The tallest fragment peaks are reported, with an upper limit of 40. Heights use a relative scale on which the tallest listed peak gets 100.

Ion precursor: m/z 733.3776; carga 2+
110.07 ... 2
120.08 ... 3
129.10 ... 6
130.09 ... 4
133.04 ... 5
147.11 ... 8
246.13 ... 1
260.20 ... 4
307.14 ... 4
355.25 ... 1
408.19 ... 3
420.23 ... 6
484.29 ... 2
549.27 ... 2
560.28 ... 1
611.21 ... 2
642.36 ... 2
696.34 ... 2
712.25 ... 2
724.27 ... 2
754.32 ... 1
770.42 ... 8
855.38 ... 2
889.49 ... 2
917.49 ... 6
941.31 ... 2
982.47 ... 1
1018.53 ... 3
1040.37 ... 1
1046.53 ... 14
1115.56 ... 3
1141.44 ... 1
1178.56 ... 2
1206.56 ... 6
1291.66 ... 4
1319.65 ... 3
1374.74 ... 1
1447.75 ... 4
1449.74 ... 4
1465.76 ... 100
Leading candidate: RVVEGTQFEC[Carbamidomethyl]LK
Conf.: near certain
Mass error: +0.8 ppm
Matched intensity: 84%
Bond coverage: 8 of 11
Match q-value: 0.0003
Species: Enterobacter cloacae
Ions assigned: {"120.08": "immonium F", "129.10": "y1-H2O", "130.09": "y1-NH3", "133.04": "immonium C(cam)", "147.11": "y1", "260.20": "y2", "355.25": "b3", "420.23": "y3", "484.29": "b4", "549.27": "y4", "642.36": "b6", "696.34": "y5", "770.42": "b7", "889.49": "a8", "917.49": "b8", "982.47": "y8", "1018.53": "a9", "1046.53": "b9", "1206.56": "b10", "1291.66": "a11", "1319.65": "b11", "1465.76": "precursor"}

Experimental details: Organism: Enterobacter cloacae. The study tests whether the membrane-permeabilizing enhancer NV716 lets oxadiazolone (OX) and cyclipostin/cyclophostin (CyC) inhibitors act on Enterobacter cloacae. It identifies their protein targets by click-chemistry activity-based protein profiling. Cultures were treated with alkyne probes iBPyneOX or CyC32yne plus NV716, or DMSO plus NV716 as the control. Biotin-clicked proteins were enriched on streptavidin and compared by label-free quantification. Experimental condition: strain: ATCC 23355; material: cell lysate; extract: streptavidin enrichment of click-labelled proteins. Enzyme used for proteolysis: trypsin. The spectra were recorded on Q Exactive Plus. Charge deconvolution was applied to those fragments whose charge was readable.